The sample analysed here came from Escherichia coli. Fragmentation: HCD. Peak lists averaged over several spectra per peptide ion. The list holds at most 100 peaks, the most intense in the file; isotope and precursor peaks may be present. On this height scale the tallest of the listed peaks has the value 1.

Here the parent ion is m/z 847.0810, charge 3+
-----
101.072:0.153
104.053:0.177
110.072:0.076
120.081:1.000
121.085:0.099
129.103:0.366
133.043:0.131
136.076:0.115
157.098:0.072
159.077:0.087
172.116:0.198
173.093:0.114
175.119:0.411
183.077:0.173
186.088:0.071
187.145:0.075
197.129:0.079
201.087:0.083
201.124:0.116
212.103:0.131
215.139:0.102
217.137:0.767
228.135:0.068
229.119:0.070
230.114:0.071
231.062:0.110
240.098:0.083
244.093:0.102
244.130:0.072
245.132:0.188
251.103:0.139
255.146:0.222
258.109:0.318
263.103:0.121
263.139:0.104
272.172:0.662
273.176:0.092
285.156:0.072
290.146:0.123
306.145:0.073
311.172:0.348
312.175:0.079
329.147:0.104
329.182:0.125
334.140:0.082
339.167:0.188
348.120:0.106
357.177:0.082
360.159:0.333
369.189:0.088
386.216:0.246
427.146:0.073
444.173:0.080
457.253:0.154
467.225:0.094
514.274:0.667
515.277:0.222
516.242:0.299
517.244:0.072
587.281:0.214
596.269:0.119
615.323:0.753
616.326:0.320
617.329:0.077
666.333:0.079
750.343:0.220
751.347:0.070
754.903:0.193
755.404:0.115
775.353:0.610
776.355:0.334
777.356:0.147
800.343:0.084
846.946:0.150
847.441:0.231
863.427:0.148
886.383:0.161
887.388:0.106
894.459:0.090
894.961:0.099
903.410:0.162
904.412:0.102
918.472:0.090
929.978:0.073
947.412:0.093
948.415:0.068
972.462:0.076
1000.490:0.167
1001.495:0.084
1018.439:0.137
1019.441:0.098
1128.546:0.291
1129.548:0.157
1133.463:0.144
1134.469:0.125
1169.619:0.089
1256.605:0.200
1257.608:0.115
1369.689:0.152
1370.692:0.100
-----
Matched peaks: 175.12 (y1 +R); 290.15 (y2 +D); 516.24 (y4 +PE); 587.28 (y5 +A); 750.34 (y6 +Y); 863.43 (y7 +L); 1000.49 (y8 +H); 1128.55 (y10 +GA); 1256.61 (y11 +Q); 1369.69 (y12 +L); 894.46 (y16(2+)); 929.98 (y17(2+) +A); 245.13 (b2 +MI); 360.16 (b3 +D); 217.14 (a2); 212.10 (int(SAA-18)); 230.11 (int(SAA)); 306.15 (int(GFT)); 101.07 (imm Q); 104.05 (imm M); 110.07 (imm H); 120.08 (imm F); 136.08 (imm Y); 121.09 (imm F+i); 517.24 (y4+i); 751.35 (y6+i); 894.96 (y16(2+)+i); 1001.50 (y8+i); 1129.55 (y10+i); 1257.61 (y11+i); 1370.69 (y12+i)
Top hit: MIDYSAAGFTLLQGAHLYAPEDR (0.99)
PTMs: none; Calculated monoisotopic mass: 2538.2213 Da; Explained intensity: 36%; Backbone bonds with an ion: 14 of 22; Order not shown by the fragments: M1-I2, Y4-A6, G8-L11, G14-A15, P20-E21